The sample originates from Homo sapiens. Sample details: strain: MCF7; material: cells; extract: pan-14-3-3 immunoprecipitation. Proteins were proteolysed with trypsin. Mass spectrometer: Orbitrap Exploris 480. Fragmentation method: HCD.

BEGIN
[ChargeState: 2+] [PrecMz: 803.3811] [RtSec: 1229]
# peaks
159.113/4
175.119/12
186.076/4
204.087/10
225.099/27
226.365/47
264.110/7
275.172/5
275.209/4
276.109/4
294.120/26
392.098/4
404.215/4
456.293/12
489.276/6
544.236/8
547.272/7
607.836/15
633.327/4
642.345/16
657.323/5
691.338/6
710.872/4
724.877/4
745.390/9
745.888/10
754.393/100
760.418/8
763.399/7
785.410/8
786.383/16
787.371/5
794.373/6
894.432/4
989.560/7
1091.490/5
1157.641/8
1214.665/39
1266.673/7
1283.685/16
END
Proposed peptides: {"SHS[Phospho]GPAGSFNKPAIR": 0.99}
PTMs: phosphorylation on S3
Taxon: Homo sapiens
Observed mass: 1604.748 Da
Order not fixed by the main ion series: S1-H2, P5-A6, G7-K11, P12-I14
Peak assignments:
mz,ion
175.119,y1
225.099,b2
294.120,b3-H3PO4
392.098,b3
456.293,y4
607.836,y12++
642.345,y13-H3PO4++
691.338,y13++
710.872,y14-H3PO4++
754.393,precursor-H3PO4++
794.373,precursor-H2O++
989.560,y9
1157.641,y11
1214.665,y12
1283.685,y13-H3PO4